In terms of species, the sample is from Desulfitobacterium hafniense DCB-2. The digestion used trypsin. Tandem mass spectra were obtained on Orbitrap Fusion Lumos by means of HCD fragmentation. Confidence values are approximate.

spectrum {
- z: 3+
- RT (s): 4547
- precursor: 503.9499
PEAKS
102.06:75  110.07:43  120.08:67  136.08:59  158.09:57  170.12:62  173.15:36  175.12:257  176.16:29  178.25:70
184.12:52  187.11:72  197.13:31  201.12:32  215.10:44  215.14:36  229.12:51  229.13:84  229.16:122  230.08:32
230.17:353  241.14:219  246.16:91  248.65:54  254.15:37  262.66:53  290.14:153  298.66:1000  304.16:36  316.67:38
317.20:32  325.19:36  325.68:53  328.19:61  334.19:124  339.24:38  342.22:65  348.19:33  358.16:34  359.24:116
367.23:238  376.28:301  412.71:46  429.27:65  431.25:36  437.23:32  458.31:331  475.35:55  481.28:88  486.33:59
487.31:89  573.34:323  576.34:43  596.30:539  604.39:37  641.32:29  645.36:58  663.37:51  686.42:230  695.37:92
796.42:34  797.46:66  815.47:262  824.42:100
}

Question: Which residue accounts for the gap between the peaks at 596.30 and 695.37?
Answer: The observed gap, 99.07, agrees with the residue mass of valine (V), 99.07.

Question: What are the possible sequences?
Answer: [TMT6plex]-HNDVELDVLAR
Confidence: 99%

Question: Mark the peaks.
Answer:
- immonium E, 102.06
- immonium H, 110.07
- y1-NH3, 158.09
- y1, 175.12
- b1++, 184.12
- int(DV-CO), 187.11
- int(VE-CO), 201.12
- int(DV), 215.10
- int(VE), 229.12
- y2-NH3, 229.13
- int(ND), 230.08
- intact tag, 230.17
- b2++, 241.14
- y2, 246.16
- b3-NH3++, 290.14
- b3++, 298.66
- int(LDV), 328.19
- a1, 339.24
- y3-NH3, 342.22
- b4++, 348.19
- int(ELD), 358.16
- y3, 359.24
- b1, 367.23
- b5++, 412.71
- y4, 458.31
- b2, 481.28
- y5, 573.34
- b3, 596.30
- y6, 686.42
- b4, 695.37
- a5, 796.42
- y7-H2O, 797.46
- y7, 815.47
- b5, 824.42